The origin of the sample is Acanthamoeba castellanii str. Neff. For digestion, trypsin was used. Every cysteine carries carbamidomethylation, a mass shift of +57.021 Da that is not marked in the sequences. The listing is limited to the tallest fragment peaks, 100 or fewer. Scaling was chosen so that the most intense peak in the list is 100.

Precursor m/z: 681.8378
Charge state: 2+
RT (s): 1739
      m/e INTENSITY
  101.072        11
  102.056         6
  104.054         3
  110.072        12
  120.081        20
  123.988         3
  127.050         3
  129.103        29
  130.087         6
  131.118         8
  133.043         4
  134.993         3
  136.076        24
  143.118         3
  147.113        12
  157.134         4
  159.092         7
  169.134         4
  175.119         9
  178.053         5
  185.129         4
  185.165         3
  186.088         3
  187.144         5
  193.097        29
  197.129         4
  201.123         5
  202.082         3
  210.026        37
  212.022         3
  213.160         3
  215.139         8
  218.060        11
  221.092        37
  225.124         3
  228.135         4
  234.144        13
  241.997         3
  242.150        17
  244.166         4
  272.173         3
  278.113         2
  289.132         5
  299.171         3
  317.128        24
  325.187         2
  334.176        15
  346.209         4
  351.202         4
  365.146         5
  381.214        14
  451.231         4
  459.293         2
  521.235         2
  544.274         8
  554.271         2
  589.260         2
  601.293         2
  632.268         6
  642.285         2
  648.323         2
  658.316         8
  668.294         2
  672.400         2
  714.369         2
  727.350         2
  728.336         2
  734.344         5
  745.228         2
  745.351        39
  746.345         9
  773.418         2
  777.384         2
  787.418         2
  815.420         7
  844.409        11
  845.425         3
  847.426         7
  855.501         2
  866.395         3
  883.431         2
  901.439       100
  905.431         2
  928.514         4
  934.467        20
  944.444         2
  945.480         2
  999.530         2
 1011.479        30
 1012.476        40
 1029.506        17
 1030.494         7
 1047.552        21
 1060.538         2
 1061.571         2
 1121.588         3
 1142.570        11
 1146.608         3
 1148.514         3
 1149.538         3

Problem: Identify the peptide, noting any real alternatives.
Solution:
1) GYLQGVSNYFSK | 99%

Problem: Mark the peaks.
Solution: immonium Q (101.072) | immonium F (120.081) | y1-H2O (129.103) | y1-NH3 (130.087) | immonium Y (136.076) | y1 (147.113) | int(QG) (186.088) | a2 (193.097) | int(SN) (202.082) | b2 (221.092) | y2 (234.144) | int(LQ) (242.150) | int(NY) (278.113) | int(LQG) (299.171) | b3 (334.176) | int(SNY) (365.146) | y3 (381.214) | y8 2+ (451.231) | y4 (544.274) | b6-NH3 (601.293) | y5 (658.316) | y6-H2O (727.350) | y6-NH3 (728.336) | y6 (745.351) | y7 (844.409) | y8-H2O (883.431) | y8 (901.439) | y9-H2O (1011.479) | y9-NH3 (1012.476) | y9 (1029.506) | y10 (1142.570)

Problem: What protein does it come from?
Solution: Choice-of-anchor A domain-containing protein (ACA1_164810, L8GRM4), residues 406 to 417.

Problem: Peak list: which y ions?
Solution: y1, y2, y3, y4, y5, y6, y7, y8, y9 and y10.

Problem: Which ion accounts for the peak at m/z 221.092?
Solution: At m/z 221.092 the ion is b2, which denotes the first 2 residues (GY), charge 1+.